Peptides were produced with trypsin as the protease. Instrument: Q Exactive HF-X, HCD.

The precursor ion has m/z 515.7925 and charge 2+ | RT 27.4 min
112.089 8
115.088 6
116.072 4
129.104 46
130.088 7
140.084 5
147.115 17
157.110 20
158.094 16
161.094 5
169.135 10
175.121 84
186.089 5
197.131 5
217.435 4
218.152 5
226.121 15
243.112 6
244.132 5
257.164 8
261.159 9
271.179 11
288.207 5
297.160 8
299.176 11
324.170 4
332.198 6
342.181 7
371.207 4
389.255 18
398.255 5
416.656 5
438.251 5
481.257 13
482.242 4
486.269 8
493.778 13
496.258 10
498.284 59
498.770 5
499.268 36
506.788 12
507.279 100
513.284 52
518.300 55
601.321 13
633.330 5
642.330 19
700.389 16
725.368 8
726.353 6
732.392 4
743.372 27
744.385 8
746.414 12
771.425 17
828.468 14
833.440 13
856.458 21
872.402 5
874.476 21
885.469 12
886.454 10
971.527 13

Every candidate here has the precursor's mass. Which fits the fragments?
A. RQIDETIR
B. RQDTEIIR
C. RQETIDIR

The answer is A, RQIDETIR. Matched b and y ion counts: 12 for A, 6 for B and 6 for C.

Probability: 99%
Identified fragments:
- y1, 175.12
- y2, 288.21
- y3, 389.26
- y4, 518.30
- y5, 633.33
- y6, 746.41
- y7, 874.48
- b3, 398.26
- b4, 513.28
- b5, 642.33
- b6, 743.37
- b7, 856.46
- y1-H2O, 157.11
- y1-NH3, 158.09
- y2-NH3, 271.18
- b4-NH3, 496.26
- b6-H2O, 725.37
- b6-NH3, 726.35
- a7, 828.47
- parent-H2O++, 506.79
- parent-NH3++, 507.28
- imm R-NH3, 112.09